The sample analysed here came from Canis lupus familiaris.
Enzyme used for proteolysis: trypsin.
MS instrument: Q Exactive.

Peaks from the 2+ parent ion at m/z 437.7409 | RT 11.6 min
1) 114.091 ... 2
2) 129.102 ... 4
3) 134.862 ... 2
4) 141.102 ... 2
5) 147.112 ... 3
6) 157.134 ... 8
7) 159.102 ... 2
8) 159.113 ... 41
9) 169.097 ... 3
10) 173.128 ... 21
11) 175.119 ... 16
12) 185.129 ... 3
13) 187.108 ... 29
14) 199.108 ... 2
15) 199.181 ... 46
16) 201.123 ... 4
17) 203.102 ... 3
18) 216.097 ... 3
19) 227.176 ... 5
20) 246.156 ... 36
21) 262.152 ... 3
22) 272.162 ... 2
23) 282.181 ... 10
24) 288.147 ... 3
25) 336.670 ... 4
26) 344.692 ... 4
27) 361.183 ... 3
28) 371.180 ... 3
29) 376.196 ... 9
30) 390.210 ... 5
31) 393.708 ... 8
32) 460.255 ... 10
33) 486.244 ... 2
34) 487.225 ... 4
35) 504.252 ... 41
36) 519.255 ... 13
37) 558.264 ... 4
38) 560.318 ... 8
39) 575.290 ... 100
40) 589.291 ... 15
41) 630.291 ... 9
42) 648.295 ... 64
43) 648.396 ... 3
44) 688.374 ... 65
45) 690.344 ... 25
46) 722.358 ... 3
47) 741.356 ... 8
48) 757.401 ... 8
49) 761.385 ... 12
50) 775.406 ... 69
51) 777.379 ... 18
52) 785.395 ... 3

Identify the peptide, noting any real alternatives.
- VSLAQNSR [almost certain]

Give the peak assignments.
internal LA-28 at 157.13 | a2 at 159.11 | b2-18 at 169.10 | internal SL-28 at 173.13 | y1 at 175.12 | internal LA at 185.13 | b2 at 187.11 | internal SL at 201.12 | y2 at 262.15 | internal SLA at 272.16 | b3-18 at 282.18 | y5^2+ at 288.15 | y6^2+ at 344.69 | y3 at 376.20 | y4-18 at 486.24 | y4-17 at 487.23 | y4 at 504.25 | y5-17 at 558.26 | y5 at 575.29 | y6 at 688.37 | y7-18 at 757.40 | y7 at 775.41
Probably co-isolated: VSTEVDAR, 2+, precursor 438.72. Ions: y2 at 246.16 | y3 at 361.18 | y4 at 460.26 | y5 at 589.29 | y6 at 690.34 | y7 at 777.38